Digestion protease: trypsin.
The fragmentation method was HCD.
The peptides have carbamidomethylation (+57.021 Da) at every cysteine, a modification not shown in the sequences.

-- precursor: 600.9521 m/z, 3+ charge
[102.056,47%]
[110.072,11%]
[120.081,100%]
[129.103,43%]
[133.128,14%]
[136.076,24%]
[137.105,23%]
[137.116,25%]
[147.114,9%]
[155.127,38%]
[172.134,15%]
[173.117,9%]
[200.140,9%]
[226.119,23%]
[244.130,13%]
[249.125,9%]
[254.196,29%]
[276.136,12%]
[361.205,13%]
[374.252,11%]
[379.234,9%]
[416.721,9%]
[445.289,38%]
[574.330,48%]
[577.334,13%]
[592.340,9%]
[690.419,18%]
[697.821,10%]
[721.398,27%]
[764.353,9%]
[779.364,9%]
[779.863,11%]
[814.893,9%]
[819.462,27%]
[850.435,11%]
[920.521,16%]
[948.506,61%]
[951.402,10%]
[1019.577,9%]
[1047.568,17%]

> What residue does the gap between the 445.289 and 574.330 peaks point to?
The residue matching the gap of 129.041 is glutamate (E), residue mass 129.043.

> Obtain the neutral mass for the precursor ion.
1799.834 Da [(m/z − 1.00728) × 3].

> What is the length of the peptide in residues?
The peptide is 15 residues long.

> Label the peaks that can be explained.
{"y1 +K": 147.114, "y3 +AR": 374.252, "y4 +A": 445.289, "y5 +E": 574.330, "y6 +F": 721.398, "y6++": 361.205, "y7 +E": 850.435, "y13++": 779.364, "b2 +DK": 244.130, "b8": 951.402, "y1-H2O": 129.103, "y7-H2O++": 416.721, "b2-H2O": 226.119, "immonium E": 102.056, "immonium F": 120.081, "y13++ iso1": 779.863}

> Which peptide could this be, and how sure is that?
DKFQETSDEFEAARK
Est. probability: 99%

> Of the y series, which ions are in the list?
y1, y3, y4, y5, y6, y7 and y13.